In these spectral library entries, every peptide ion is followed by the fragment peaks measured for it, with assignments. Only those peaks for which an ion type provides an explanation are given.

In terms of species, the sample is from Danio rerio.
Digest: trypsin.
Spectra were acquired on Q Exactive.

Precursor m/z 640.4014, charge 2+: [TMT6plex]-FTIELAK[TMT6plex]
120.081 : 28 <imm(F)>
230.170 : 1000 <whole tag>
349.244 : 206 <a1>
376.276 : 339 <y1>
377.238 : 296 <b1>
447.312 : 205 <y2>
450.292 : 100 <a2>
478.287 : 375 <b2>
560.396 : 208 <y3>
563.375 : 126 <a3>
591.370 : 87 <b3>
689.439 : 178 <y4>
720.413 : 542 <b4>
802.523 : 52 <y5>
833.501 : 155 <b5>
903.570 : 106 <y6>
904.529 : 63 <b6>
Probability correct: 0.99

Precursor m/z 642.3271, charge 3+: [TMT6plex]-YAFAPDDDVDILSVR
120.081 : 355 <imm(F)>
136.076 : 174 <imm(Y)>
158.093 : 96 <y1-NH3>
159.113 : 124 <internal SV-CO>
175.119 : 466 <y1>
185.093 : 134 <internal PD-CO>
187.108 : 115 <internal SV>
201.124 : 108 <internal LS>
213.088 : 182 <internal PD>
229.118 : 103 <internal DI>
230.171 : 836 <whole tag>
328.114 : 426 <internal PDD>
361.220 : 126 <y3>
393.235 : 446 <b1>
436.276 : 132 <a2>
443.142 : 148 <internal PDDD>
464.270 : 644 <b2>
474.304 : 162 <y4>
583.347 : 112 <a3>
587.388 : 422 <y5>
611.338 : 1000 <b3>
654.380 : 108 <a4>
682.377 : 537 <b4>
702.415 : 576 <y6>
801.484 : 112 <y7>
1124.507 : 150 <b8>
Probability correct: 0.90

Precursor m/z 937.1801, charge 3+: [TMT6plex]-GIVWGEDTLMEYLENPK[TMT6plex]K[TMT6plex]
230.171 : 1000 <whole tag>
287.191 : 429 <b1>
372.282 : 259 <a2>
376.277 : 508 <y1>
400.276 : 647 <b2>
499.346 : 813 <b3>
685.424 : 439 <b4>
830.586 : 916 <y3>
944.630 : 247 <y4>
986.508 : 264 <b7>
1087.565 : 605 <b8>
1331.683 : 189 <b10>
Probability correct: 0.99

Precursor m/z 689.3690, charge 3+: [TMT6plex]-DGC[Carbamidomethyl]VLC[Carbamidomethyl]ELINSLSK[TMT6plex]
230.170 : 215 <whole tag>
290.080 : 155 <internal C[Carbamidomethyl]E>
376.275 : 196 <y1>
463.307 : 865 <y2>
562.250 : 495 <b3>
661.318 : 1000 <b4>
663.422 : 185 <y4>
774.403 : 640 <b5>
777.468 : 170 <y5>
1063.476 : 442 <b7>
Probability correct: 0.99